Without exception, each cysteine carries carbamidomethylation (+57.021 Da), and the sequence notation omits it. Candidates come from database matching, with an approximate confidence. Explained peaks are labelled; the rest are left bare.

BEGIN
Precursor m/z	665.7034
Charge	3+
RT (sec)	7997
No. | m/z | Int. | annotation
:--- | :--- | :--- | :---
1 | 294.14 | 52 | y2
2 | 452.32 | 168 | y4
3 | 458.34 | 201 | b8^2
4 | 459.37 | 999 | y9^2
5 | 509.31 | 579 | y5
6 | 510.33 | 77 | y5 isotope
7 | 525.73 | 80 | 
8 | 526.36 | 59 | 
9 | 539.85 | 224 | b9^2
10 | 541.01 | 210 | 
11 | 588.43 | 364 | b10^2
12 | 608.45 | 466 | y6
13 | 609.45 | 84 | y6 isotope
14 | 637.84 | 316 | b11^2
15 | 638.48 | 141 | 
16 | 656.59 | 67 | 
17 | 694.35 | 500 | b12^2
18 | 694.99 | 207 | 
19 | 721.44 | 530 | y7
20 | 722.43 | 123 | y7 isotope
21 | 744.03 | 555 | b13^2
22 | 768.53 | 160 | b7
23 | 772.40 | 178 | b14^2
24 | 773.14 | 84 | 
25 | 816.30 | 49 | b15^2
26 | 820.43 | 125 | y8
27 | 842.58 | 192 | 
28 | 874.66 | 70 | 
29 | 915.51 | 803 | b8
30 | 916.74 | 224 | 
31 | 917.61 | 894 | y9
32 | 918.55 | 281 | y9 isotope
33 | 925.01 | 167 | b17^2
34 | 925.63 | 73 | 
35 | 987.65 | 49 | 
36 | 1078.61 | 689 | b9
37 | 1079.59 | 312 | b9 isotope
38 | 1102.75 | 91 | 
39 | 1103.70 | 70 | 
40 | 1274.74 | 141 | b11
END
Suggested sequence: [Delta:H(2)C(2)]-KGTLNVEFYPVLVGSAFK (prob. 0.55); else another sequence or form (prob. 0.45)
Measured neutral mass: 1994.088 Da

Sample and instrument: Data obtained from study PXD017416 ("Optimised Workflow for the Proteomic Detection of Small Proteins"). Sample species: Bacillus subtilis subsp. subtilis str. 168. Conditions of this sample: strain: 168 trp+; material: cells; extract: trypsin digest; method: LTQ Orbitrap Elite, CID. The proteins underwent trypsin digestion. The fragments were produced by CID. The fragment scans are low resolution (about ±0.5 m/z).